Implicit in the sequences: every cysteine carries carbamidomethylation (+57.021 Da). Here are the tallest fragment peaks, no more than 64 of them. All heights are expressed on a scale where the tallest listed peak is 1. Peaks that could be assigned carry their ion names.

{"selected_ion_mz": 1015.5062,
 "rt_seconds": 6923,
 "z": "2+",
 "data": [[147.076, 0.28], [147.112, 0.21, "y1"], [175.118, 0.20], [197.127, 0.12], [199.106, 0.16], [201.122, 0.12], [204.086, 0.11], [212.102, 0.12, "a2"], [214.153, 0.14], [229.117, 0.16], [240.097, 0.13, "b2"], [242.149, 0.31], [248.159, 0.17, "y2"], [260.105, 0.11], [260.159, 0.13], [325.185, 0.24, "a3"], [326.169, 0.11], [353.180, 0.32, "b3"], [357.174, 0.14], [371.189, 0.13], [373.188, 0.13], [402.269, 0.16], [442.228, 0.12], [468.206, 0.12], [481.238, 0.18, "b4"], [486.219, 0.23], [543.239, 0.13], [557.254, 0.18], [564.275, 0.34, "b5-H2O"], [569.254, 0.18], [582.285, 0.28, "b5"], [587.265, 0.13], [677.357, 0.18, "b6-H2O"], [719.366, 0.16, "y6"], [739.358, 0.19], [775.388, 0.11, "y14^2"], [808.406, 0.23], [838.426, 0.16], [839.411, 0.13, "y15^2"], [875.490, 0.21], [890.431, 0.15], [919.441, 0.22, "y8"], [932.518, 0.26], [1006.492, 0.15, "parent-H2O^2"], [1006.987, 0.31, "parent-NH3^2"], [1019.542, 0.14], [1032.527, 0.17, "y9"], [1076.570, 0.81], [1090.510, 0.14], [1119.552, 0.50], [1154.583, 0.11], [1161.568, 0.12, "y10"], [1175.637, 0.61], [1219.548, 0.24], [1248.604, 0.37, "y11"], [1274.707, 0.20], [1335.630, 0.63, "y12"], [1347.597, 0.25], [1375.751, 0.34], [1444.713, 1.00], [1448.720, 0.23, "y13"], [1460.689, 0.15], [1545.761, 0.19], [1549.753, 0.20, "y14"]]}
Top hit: (pyro)-QQLQTLSSELAEARDETK [near certain]
Calculated monoisotopic mass: 2028.9964 Da
Matched intensity: 34%
Backbone bonds with an ion: 12 of 17
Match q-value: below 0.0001
Order not fixed by the main ion series: Q1-Q2, A11-E12, A13-E16
Apparently also in the isolation window: QLEAELQEAEAQVENSSR (2+, m/z 1015.99): y1 = 175.12, b2 = 242.15, b3 = 371.19, b4 = 442.23, y8 = 890.43, y10 = 1090.51, y11 = 1219.55, y13 = 1460.69

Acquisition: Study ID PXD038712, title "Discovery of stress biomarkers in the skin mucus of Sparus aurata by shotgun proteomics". Sample source (organism): Sparus aurata. Experimental condition: material: skin mucus; treatment: hypoxia. Proteins were subjected to digestion with trypsin. Recorded on Q Exactive.